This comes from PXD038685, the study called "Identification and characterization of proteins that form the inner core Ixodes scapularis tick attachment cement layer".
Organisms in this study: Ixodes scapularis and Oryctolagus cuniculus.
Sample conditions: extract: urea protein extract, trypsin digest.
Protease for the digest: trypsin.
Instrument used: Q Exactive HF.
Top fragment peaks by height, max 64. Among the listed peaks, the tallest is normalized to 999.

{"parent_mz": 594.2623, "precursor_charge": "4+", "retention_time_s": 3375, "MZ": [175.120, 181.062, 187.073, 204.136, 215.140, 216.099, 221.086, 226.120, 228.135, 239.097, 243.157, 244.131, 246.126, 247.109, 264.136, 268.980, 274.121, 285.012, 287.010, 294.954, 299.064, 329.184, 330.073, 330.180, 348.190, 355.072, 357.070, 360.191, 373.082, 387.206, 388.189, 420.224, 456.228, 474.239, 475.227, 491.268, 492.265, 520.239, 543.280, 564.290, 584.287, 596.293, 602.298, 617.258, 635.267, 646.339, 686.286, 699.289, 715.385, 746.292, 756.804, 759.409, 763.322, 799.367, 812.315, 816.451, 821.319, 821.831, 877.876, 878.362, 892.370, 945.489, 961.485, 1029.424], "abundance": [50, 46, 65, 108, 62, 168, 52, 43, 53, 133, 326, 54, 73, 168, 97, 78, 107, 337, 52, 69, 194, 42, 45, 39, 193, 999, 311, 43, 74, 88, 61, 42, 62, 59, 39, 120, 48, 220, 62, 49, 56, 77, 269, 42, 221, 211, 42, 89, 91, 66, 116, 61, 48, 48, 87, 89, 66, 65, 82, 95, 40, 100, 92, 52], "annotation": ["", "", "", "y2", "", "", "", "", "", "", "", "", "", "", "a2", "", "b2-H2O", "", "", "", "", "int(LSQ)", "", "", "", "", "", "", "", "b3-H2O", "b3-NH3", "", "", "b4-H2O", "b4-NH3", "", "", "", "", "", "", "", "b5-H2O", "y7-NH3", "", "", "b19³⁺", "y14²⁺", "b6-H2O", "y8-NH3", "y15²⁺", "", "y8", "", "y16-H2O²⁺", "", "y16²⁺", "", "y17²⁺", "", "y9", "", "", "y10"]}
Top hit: QYLSQLEDGSHSHEESGDGNGK - 90%
Modifications: none; Mass error: +4.0 ppm; Bond coverage: 9 of 21; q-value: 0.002; Protein: Cuticular protein, putative (IscW_ISCW017291, B7PA49); Residues the ladder does not order: Q1-Q5, G9-S12, E15-G19, G21-K22